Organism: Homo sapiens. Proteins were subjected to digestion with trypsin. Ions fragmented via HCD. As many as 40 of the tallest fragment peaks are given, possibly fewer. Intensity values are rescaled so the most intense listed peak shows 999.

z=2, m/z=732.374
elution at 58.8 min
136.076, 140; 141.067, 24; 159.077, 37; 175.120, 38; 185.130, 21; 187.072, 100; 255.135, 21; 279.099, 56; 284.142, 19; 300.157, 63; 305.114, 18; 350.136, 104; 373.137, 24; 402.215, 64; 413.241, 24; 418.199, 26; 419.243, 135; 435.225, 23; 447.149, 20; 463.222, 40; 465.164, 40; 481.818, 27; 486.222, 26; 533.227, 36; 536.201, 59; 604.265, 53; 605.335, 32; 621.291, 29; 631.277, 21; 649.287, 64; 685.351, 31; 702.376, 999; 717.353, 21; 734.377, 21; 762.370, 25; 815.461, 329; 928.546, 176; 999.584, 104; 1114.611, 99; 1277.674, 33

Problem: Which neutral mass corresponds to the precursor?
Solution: 1462.733 Da, where the mass equals 2 times (m/z − 1.00728).

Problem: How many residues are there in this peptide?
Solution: 12 residues long.

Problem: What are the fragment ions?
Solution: 175.12 = y1 +R; 419.24 = y3 +PF; 702.38 = y5 +PW; 815.46 = y6 +L; 928.55 = y7 +L; 999.58 = y8 +A; 1114.61 = y9 +D; 1277.67 = y10 +Y; 187.07 = b2 +GE; 350.14 = b3 +Y; 465.16 = b4 +D; 536.20 = b5 +A; 649.29 = b6 +L; 762.37 = b7 +L; 402.22 = y3-NH3; 685.35 = y5-NH3; 447.15 = b4-H2O; 631.28 = b6-H2O; 159.08 = a2; 621.29 = a6; 734.38 = a7; 185.13 = internal AL; 279.10 = internal YD; 284.14 = internal PW; 300.16 = internal DAL; 413.24 = internal DALL; 463.22 = internal YDAL; 136.08 = Y immonium

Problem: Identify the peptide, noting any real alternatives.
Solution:
1) GEYDALLPWPFR: 0.99